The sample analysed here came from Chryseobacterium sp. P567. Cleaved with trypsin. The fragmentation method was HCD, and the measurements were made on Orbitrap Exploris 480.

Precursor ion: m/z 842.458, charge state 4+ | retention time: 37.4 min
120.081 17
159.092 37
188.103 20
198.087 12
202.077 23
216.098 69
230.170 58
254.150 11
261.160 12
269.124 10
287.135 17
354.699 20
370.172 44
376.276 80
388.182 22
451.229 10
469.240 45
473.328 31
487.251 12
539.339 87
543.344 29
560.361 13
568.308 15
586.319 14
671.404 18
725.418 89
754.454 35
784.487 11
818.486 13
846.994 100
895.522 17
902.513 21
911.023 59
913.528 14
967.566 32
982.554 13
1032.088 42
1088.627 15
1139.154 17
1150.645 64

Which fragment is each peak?
376.28 -> y(1) +K[+229.1629]; 539.34 -> y(2) +Y; 725.42 -> y(3) +W; 895.52 -> y(5) +GI; 982.55 -> y(6) +S; 1150.65 -> y(8) +PA; 754.45 -> y(9)++ +K[+229.1629]; 818.49 -> y(10)++ +Q; 846.99 -> y(11)++ +G; 911.02 -> y(12)++ +Q; 967.57 -> y(13)++ +L; 1032.09 -> y(14)++ +E; 1088.63 -> y(15)++ +I; 1139.15 -> y(16)++ +T; 216.10 -> b(2) +NT; 287.14 -> b(3) +A; 388.18 -> b(4) +T; 487.25 -> b(5) +V; 586.32 -> b(6) +V; 354.70 -> y(3)-NH3++; 902.51 -> y(12)-NH3++; 198.09 -> b(2)-H2O; 269.12 -> b(3)-H2O; 370.17 -> b(4)-H2O; 469.24 -> b(5)-H2O; 568.31 -> b(6)-H2O; 188.10 -> a(2); 543.34 -> int. GQK[+229.1629]; 671.40 -> int. QGQK[+229.1629]; 120.08 -> imm. F; 159.09 -> imm. W; 230.17 -> intact tag

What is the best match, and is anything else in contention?
NTATVVFNNETIELQGQK[+229.1629]PASGIWYK[+229.1629], probability 99%